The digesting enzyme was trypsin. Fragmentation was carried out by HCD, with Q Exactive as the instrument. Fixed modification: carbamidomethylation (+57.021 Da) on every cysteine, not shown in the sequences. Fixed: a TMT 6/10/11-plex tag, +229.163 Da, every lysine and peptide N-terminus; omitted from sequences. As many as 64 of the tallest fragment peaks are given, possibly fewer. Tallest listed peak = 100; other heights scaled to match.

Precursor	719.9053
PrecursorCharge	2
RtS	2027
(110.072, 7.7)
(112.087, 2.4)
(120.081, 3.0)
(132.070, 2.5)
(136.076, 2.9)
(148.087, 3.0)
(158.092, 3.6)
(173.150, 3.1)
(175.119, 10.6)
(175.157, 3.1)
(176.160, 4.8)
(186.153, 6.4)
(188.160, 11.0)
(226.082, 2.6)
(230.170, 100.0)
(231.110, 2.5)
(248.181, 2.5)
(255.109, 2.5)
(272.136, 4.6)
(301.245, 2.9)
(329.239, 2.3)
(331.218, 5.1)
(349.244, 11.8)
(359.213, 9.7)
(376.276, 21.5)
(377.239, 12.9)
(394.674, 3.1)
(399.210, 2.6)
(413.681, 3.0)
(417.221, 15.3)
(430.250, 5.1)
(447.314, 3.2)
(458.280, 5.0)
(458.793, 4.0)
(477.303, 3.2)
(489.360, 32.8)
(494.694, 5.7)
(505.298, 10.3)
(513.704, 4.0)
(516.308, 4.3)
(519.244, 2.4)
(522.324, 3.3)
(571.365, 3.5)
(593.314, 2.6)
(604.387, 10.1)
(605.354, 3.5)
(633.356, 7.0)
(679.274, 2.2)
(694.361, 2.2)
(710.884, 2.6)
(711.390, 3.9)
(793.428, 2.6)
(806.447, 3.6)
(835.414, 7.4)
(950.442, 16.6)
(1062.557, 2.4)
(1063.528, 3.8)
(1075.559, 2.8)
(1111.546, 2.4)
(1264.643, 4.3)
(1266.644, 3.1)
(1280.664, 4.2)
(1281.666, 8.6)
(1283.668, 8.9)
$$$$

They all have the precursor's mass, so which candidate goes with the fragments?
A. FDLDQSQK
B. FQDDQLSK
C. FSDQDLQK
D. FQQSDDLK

The answer is D. Match counts for b and y ions: 5 for A, 5 for B, 4 for C and 11 for D.

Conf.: almost certain
Identified fragments: 230.170 (tag ion), 489.360 (y(2)), 376.276 (y(1)), 950.442 (b(6)), 377.239 (b(1)), 349.244 (a(1)), 505.298 (b(2)), 604.387 (y(3)), 835.414 (b(5)), 633.356 (b(3)), 711.390 (parent-NH3++), 1063.528 (b(7)), 806.447 (y(5)), 477.303 (a(2)), 120.081 (Imm-F), 1062.557 (y(7))